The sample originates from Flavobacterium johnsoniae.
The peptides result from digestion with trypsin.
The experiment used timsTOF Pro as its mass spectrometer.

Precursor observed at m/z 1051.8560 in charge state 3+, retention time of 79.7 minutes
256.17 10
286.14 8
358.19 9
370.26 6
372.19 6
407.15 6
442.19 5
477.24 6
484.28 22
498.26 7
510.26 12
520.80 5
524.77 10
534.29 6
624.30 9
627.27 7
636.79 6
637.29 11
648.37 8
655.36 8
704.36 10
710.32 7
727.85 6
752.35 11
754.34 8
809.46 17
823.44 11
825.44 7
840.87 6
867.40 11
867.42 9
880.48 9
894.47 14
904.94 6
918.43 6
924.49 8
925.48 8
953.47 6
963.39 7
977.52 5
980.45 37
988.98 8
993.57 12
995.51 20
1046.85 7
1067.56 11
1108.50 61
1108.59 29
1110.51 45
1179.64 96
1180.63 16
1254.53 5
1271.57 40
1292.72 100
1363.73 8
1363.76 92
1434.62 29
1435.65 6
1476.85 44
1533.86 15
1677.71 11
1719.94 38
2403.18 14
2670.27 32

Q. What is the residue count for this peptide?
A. Residue count: 30.

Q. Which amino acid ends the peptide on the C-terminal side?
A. K = lysine.

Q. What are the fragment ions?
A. 510.26 y4, 624.30 y5 +N, 752.35 y6 +Q, 980.45 y8 +NN, 1108.50 y10 +GA, 1271.57 y11 +Y, 1434.62 y12 +Y, 1677.71 y15 +GDA, 2670.27 y25, 256.17 b3 +ALA, 484.28 b5 +ID, 823.44 b8 +PQN, 894.47 b9 +A, 995.51 b10 +T, 1179.64 b12 +AL, 1292.72 b13 +L, 1363.76 b14 +A, 1476.85 b15 +I, 1533.86 b16 +G, 1719.94 b18 +DA, 1254.53 y11-NH3, 627.27 y11-H2O++, 977.52 b10-H2O

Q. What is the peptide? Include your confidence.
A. ALAIDPQNATALLAIGDAYYGANNQNEAYK
Confidence: almost certain
Close rivals: n/a

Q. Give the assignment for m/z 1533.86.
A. m/z 1533.86 represents b16, namely the first 16 residues (ALAIDPQNATALLAIG), charge 1+.

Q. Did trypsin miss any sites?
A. Count: 0.

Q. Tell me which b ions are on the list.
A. b3, b5, b8, b9, b10, b12, b13, b14, b15, b16 and b18.

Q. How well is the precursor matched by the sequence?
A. Calculation gives m/z 1051.8544, hence an error of +1.5 ppm.